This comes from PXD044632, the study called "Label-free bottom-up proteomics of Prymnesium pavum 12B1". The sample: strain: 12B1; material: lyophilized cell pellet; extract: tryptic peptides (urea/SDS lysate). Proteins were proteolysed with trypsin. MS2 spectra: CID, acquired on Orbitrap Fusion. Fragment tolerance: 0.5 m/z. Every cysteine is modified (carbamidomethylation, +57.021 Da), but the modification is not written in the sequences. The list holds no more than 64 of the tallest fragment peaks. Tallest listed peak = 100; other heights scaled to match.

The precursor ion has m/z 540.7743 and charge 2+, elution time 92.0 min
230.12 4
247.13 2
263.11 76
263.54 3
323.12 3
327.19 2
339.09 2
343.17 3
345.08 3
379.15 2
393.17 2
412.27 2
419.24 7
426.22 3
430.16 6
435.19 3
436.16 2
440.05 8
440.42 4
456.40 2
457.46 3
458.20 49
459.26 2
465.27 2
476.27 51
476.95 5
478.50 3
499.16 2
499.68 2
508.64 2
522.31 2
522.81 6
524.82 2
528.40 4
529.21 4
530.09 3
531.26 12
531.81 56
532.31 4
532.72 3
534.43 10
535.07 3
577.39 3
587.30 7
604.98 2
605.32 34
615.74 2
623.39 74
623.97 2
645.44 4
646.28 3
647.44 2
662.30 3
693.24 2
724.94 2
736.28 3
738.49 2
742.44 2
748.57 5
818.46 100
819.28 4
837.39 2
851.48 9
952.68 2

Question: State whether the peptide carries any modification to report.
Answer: No modifications to list.

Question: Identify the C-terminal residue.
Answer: F = phenylalanine.

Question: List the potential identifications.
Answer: GATDIFGRPF (prob. 0.99)

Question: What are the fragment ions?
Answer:
y2: 263.11
y3: 419.24
y4: 476.27
y5: 623.39
y7: 851.48
y7++: 426.22
b3: 230.12
b4: 345.08
b5: 458.20
b6: 605.32
b7: 662.30
b8: 818.46
b4-H2O: 327.19
b6-H2O: 587.30
precursor-H2O++: 531.81
b8 isotope: 819.28

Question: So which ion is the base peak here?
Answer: m/z 818.46 is labelled b8, which refers to the first 8 residues (GATDIFGR), charge 1+.

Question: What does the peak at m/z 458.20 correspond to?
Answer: m/z 458.20 is b5: the first 5 residues (GATDI), charge 1+.

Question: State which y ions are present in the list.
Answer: y2, y3, y4, y5 and y7.

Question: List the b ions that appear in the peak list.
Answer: b3, b4, b5, b6, b7 and b8.